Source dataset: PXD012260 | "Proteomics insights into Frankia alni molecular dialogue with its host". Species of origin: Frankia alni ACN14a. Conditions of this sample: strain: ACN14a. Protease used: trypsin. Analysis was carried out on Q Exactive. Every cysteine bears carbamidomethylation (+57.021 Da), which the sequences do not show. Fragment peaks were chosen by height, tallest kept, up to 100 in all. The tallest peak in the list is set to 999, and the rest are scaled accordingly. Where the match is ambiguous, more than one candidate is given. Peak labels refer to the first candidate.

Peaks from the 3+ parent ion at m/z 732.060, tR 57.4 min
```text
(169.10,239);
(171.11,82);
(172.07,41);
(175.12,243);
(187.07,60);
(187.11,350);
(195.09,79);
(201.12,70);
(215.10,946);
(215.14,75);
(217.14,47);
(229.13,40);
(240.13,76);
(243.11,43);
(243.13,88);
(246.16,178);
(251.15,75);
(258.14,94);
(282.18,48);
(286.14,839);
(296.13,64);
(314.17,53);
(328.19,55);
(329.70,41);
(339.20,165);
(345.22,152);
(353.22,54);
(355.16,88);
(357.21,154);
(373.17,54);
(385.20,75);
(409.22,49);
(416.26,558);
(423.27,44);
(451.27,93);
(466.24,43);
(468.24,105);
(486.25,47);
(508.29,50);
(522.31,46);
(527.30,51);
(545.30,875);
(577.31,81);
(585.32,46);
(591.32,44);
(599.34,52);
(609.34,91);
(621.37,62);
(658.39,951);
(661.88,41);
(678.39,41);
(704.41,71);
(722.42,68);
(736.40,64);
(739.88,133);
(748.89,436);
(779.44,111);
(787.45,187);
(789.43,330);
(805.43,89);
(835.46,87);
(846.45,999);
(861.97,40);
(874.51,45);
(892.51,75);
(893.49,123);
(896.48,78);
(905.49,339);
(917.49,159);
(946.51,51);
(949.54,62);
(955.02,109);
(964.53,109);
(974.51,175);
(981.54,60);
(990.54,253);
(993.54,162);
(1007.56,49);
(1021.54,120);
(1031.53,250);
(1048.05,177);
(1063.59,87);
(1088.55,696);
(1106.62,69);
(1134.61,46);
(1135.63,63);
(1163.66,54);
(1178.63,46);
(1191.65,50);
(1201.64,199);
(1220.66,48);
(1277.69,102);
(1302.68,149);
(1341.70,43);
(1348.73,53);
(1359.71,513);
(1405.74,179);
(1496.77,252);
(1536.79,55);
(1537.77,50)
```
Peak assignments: 171.11 = int(AV), 172.07 = int(GGG), 175.12 = y1, 187.07 = int(DA), 187.11 = a2, 195.09 = int(HG), 201.12 = int(SL), 215.10 = b2, 229.13 = y2-NH3, 243.11 = int(GGGA), 243.13 = int(LE), 246.16 = y2, 251.15 = int(IH), 258.14 = a3, 286.14 = b3, 296.13 = int(HGT), 314.17 = int(LEA), 329.70 = y6 2+, 345.22 = y3, 357.21 = a4, 373.17 = int(DAVS), 385.20 = b4, 409.22 = int(IHGT), 416.26 = y4, 451.27 = int(SLIH), 527.30 = y5-H2O, 545.30 = y5, 585.32 = b6, 658.39 = y6, 739.88 = y16-H2O 2+, 748.89 = y16 2+, 789.43 = y7, 805.43 = y17 2+, 835.46 = b8, 846.45 = y8, 861.97 = y18 2+, 896.48 = y19-H2O 2+, 905.49 = y19 2+, 917.49 = y9, 946.51 = y20-NH3 2+, 955.02 = y20 2+, 974.51 = y10, 981.54 = y21-H2O 2+, 990.54 = y21 2+, 993.54 = b10, 1031.53 = y11, 1048.05 = y22 2+, 1088.55 = y12, 1106.62 = b11, 1201.64 = y13, 1220.66 = b13, 1277.69 = b14, 1302.68 = y14, 1341.70 = y15-H2O, 1348.73 = b15, 1359.71 = y15, 1405.74 = b16, 1496.77 = y16, 1536.79 = b17
Peptide call: VDAVSLIHGTLGGGAGMLEAVAR
Confidence: 0.99
Other contenders: none in contention
Elemental formula: C94H160N28O30S
Backbone bonds with an ion: 22 of 22
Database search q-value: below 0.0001
Protein match: PLL-like beta propeller domain-containing protein (FRAAL2217, Q0RNM0)
Residues: 593-615
Protein's organism: Frankia alni
Precursor neutral mass: 2193.158 Da
Order taken from the database: none